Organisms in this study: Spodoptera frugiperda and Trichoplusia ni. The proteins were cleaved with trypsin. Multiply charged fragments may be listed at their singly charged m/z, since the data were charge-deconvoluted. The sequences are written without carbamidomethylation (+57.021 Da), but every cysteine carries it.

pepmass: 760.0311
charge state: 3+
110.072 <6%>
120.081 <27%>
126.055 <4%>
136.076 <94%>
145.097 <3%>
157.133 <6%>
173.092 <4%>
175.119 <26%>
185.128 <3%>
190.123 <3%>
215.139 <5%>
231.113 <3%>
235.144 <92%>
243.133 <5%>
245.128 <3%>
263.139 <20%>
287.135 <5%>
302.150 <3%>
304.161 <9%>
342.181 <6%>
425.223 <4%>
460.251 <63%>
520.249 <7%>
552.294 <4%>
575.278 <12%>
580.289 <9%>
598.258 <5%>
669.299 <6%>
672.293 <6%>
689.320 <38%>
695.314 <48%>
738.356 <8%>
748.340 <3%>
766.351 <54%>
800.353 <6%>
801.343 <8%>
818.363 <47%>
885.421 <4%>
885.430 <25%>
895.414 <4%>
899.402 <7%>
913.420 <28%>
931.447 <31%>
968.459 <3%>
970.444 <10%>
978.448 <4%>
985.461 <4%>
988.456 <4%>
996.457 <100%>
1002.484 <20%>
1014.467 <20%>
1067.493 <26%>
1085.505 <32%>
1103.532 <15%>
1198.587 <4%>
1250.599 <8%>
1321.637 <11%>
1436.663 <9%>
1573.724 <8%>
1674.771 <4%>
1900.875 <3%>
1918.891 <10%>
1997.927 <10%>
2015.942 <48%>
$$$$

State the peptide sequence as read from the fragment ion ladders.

From precursor m/z 760.0311 and charge 3+, the neutral mass comes to 2277.071 Da.

y ions read from the C-terminal end; the starting point is water plus a proton (19.018):
y1 175.119: +156.101 = R
y2 304.161: +129.042 = E
y(n) 460.251: +156.090 = a gap, perhaps R, or G + V
y(n) 575.278: +115.027 = D
y(n) 689.320: +114.042 = N
y(n) 818.363: +129.043 = E
y(n) 931.447: +113.084 = L/I
y(n) 1002.484: +71.037 = A
y(n) 1103.532: +101.048 = T
y(n) 1250.599: +147.067 = F
y(n) 1321.637: +71.038 = A
y(n) 1436.663: +115.026 = D
y(n) 1573.724: +137.061 = H
y(n) 1674.771: +101.047 = T
y(n) 1918.891: +244.120 = a gap, perhaps F + P, or L/I + M
y(n) 2015.942: +97.051 = P
Gap between the last y ion and the whole peptide (MH+): 262.14 = a gap, perhaps V + Y

Partial sequence: [262.14 Da]P[244.120 Da]THDAFTALEND[156.090 Da]ER. L is written for L/I.

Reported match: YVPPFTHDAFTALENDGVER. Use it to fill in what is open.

The gap of 262.14 is YV, calculated 262.132.
The gap of 244.120 is PF, calculated 244.121.
The gap of 156.090 is GV, calculated 156.090.
Its calculated mass is 2277.070 Da, and the precursor gives 2277.071.

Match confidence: 99%
Fragment matches:
  175.119 y1
  304.161 y2
  460.251 y4
  575.278 y5
  689.320 y6
  818.363 y7
  931.447 y8
  1002.484 y9
  1103.532 y10
  1250.599 y11
  1321.637 y12
  1436.663 y13
  1573.724 y14
  1674.771 y15
  1918.891 y17
  2015.942 y18
  263.139 b2
  287.135 y2-NH3
  672.293 y6-NH3
  800.353 y7-H2O
  801.343 y7-NH3
  985.461 y9-NH3
  1900.875 y17-H2O
  1997.927 y18-H2O
  245.128 b2-H2O
  342.181 b3-H2O
  235.144 a2
  145.097 int TA-CO
  157.133 int AL-CO
  173.092 int TA
  185.128 int AL
  215.139 int LE-CO
  243.133 int LE
  580.289 int PPFTH
  598.258 int PFTHD
  669.299 int PFTHDA
  695.314 int PPFTHD
  110.072 imm H
  120.081 imm F
  136.076 imm Y